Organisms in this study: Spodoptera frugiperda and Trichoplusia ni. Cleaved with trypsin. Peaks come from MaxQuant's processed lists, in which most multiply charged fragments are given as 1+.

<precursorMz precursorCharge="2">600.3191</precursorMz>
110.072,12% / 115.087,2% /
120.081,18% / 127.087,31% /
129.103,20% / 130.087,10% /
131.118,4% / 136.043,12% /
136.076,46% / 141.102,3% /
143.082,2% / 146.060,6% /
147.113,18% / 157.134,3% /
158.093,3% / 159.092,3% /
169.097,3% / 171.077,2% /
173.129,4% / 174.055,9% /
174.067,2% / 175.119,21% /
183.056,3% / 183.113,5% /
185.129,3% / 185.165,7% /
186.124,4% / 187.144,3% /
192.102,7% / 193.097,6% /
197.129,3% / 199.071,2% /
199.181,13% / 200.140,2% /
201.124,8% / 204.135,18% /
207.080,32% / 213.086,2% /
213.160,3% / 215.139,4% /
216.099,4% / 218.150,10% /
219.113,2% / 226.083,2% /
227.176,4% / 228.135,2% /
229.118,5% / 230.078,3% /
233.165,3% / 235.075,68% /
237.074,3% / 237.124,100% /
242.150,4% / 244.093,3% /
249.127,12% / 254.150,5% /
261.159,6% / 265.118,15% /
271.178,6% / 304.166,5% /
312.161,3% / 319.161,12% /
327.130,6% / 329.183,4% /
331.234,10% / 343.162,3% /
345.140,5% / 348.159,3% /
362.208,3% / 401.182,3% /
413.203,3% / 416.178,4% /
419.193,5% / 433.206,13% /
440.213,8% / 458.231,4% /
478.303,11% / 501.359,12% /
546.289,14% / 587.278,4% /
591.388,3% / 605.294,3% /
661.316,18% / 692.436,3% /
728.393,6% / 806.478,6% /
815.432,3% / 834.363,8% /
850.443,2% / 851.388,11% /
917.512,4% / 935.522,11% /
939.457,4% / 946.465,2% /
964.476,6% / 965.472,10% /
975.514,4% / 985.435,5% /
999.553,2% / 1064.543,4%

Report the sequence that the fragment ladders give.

Given a precursor m/z of 600.3191 and a charge of 2+, the neutral mass equals 1198.624 Da.

y ions read from the C-terminal end; the starting point is water plus a proton (19.018):
y1 147.113: +128.095 = K
y2 218.150: +71.037 = A
y3 331.234: +113.084 = L/I
y4 478.303: +147.069 = F
y5 591.388: +113.085 = L/I
y6 692.436: +101.048 = T
y7 806.478: +114.042 = N
y8 935.522: +129.044 = E
Intact peptide (MH+) less the final y ion: 264.11 = possibly T + Y

Sequence with mass gaps: (264.11 Da)ENTLFLAK. L stands for leucine or isoleucine, which have the same mass.

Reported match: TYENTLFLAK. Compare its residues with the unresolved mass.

TY accounts for the 264.11 gap (calc. 264.111).
Calculated mass 1198.623 Da; observed 1198.624 Da.

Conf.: 99%
Peak assignments:
imm(F)	120.08
y1-H2O	129.10
y1-NH3	130.09
imm(Y)	136.08
y1	147.11
y2-H2O	200.14
y2-NH3	201.12
y2	218.15
a2	237.12
b2	265.12
internal ENT-H2O	327.13
internal NTL	329.18
y3	331.23
internal ENT	345.14
internal TLF	362.21
y4	478.30
y5	591.39
y6	692.44
y7	806.48
b7-H2O	851.39
y8-H2O	917.51
y8	935.52
b8-H2O	964.48
b8-NH3	965.47